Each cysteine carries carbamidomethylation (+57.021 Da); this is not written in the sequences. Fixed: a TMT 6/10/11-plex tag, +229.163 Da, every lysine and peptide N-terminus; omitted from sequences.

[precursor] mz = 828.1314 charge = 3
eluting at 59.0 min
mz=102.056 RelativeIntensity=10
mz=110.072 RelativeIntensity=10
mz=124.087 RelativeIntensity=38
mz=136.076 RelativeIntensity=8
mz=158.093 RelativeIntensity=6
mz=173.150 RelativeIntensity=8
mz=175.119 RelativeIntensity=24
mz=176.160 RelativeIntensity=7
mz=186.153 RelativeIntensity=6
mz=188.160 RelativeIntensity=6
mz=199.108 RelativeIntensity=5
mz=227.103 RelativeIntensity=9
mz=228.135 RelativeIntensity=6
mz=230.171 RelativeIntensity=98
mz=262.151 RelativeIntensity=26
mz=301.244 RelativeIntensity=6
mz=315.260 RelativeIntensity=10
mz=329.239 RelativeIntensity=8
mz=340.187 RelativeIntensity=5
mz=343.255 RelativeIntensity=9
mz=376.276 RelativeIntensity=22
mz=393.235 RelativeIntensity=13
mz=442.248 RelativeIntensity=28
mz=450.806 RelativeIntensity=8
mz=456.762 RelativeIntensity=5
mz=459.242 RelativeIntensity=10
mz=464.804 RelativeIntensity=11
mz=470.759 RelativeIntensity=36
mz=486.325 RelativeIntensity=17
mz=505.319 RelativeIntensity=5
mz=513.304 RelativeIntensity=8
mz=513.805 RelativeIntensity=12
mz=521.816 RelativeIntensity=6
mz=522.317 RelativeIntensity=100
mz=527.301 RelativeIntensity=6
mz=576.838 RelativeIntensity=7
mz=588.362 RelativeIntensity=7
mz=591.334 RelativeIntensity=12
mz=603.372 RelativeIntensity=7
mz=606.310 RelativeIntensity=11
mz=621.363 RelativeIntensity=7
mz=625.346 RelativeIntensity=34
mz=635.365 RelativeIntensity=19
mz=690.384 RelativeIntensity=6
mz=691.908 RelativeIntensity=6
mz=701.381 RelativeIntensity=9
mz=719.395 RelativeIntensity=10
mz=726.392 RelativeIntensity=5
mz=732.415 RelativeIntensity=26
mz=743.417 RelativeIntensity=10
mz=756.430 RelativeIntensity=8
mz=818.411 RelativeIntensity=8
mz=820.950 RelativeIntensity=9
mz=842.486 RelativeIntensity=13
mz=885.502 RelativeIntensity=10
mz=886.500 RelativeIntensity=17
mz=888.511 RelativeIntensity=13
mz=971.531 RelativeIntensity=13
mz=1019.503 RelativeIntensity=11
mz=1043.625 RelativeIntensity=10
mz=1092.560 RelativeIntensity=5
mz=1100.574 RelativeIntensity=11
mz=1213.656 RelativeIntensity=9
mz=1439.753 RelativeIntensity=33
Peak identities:
ion	m/z
y1+ +R	175.12
y6+	743.42
y7+ +V	842.49
y8+ +E	971.53
y9+ +E	1100.57
y10+ +L	1213.66
y12+ +PE	1439.75
b1+ +I	343.26
b4++ +KNN	464.80
b5+ +D	1043.63
b5++	522.32
b7++ +PE	635.37
b8++ +L	691.91
b9++ +E	756.43
b10++ +E	820.95
y1-NH3+	158.09
y6-NH3+	726.39
b5-NH3++	513.81
a1+	315.26
internal PEL	340.19
internal KNND	701.38
imm. E	102.06
cleaved tag	230.17
Rank 1: IKNNDPELEEVNLNNIR 99%
PTMs: only the fixed ones
Formula: C101[13C]8H182N28[15N]2O35
Calculated monoisotopic mass: 2481.3593 Da
Precursor error: +5.3 ppm
Intensity explained: 47%
Backbone bonds with an ion: 9 of 16
From protein: Tropomodulin-1 (Tmod1, P49813)
Neutral mass: 2481.372 Da
Residues the ladder does not order: K2-N4, P6-E7, N12-I16

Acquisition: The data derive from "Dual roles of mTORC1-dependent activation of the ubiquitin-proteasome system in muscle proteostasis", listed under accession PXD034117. Sample origin: Mus musculus. Conditions of this sample: material: skeletal muscle. The enzyme used for digestion was trypsin. Which instrument? Q Exactive HF.